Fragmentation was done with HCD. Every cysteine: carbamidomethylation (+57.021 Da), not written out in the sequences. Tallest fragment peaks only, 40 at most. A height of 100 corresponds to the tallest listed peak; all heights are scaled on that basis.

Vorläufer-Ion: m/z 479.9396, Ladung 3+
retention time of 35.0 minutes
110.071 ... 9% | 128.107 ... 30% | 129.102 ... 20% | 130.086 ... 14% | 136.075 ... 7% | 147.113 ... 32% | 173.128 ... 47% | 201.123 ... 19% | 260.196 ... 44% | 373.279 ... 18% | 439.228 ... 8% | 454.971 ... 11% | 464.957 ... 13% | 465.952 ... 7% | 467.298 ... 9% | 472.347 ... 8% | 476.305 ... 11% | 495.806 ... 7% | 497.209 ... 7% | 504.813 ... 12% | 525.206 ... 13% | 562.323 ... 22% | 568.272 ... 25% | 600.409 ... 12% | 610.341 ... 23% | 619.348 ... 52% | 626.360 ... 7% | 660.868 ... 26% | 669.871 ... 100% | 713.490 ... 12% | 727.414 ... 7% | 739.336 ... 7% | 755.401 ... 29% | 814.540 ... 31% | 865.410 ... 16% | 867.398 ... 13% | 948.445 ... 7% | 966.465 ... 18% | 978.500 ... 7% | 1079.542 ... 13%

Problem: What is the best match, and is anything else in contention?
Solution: VTNDGHTIQVILK
Confidence in the match: confident

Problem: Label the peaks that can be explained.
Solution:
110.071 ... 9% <immonium H> | 128.107 ... 30% <none> | 129.102 ... 20% <y1-H2O> | 130.086 ... 14% <y1-NH3> | 136.075 ... 7% <none> | 147.113 ... 32% <y1> | 173.128 ... 47% <a2> | 201.123 ... 19% <b2> | 260.196 ... 44% <y2> | 373.279 ... 18% <y3> | 439.228 ... 8% <none> | 454.971 ... 11% <none> | 464.957 ... 13% <none> | 465.952 ... 7% <none> | 467.298 ... 9% <y8-H2O++> | 472.347 ... 8% <y4> | 476.305 ... 11% <y8++> | 495.806 ... 7% <y9-H2O++> | 497.209 ... 7% <none> | 504.813 ... 12% <y9++> | 525.206 ... 13% <none> | 562.323 ... 22% <y10++> | 568.272 ... 25% <none> | 600.409 ... 12% <y5> | 610.341 ... 23% <y11-H2O++> | 619.348 ... 52% <y11++> | 626.360 ... 7% <none> | 660.868 ... 26% <y12-H2O++> | 669.871 ... 100% <y12++> | 713.490 ... 12% <y6> | 727.414 ... 7% <none> | 739.336 ... 7% <none> | 755.401 ... 29% <none> | 814.540 ... 31% <y7> | 865.410 ... 16% <none> | 867.398 ... 13% <none> | 948.445 ... 7% <b9-H2O> | 966.465 ... 18% <b9> | 978.500 ... 7% <none> | 1079.542 ... 13% <none>